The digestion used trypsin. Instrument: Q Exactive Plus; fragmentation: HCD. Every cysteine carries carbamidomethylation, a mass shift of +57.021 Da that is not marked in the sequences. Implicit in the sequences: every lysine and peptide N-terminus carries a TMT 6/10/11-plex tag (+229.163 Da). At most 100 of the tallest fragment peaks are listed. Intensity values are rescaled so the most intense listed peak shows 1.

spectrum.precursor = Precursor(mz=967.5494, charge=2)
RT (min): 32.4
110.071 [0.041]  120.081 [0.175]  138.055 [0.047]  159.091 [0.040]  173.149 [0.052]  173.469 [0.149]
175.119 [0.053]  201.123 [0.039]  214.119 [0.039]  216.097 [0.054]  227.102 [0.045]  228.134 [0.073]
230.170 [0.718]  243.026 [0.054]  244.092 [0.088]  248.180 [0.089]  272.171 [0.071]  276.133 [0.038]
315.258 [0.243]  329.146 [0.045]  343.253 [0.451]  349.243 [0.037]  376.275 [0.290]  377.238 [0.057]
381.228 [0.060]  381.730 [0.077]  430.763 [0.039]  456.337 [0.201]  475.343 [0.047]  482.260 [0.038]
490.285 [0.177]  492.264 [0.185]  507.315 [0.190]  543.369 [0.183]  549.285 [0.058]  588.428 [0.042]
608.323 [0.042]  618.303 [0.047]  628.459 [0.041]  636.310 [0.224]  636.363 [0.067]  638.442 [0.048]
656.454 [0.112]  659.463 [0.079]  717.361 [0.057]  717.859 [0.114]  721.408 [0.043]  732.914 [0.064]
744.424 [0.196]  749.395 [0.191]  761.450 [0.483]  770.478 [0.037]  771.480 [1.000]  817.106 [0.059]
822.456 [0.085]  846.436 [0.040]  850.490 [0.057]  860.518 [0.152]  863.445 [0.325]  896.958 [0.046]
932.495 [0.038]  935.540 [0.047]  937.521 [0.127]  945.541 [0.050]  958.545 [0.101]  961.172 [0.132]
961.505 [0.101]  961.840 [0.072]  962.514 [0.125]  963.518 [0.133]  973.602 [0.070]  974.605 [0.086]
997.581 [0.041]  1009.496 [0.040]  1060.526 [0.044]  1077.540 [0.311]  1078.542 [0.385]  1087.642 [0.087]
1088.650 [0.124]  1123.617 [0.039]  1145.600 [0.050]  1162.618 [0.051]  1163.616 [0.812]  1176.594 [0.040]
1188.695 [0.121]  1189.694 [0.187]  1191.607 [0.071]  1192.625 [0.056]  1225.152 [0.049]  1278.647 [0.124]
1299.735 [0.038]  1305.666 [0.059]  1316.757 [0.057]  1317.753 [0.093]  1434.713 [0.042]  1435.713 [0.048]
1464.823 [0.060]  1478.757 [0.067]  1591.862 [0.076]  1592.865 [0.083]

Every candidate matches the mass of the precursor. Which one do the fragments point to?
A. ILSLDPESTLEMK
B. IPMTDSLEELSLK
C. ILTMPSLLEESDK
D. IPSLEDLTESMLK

A

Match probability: 0.99
Peaks accounted for:
- 376.275: y1 +K
- 507.315: y2 +M
- 636.363: y3 +E
- 850.490: y5 +TL
- 937.521: y6 +S
- 1163.616: y8 +PE
- 1278.647: y9 +D
- 1478.757: y11 +SL
- 343.253: b1 +I
- 456.337: b2 +L
- 543.369: b3 +S
- 656.454: b4 +L
- 771.480: b5 +D
- 997.581: b7 +PE
- 490.285: y2-NH3
- 1145.600: y8-H2O
- 638.442: b4-H2O
- 315.258: a1
- 628.459: a4
- 958.545: parent-H2O²⁺
- 230.170: intact tag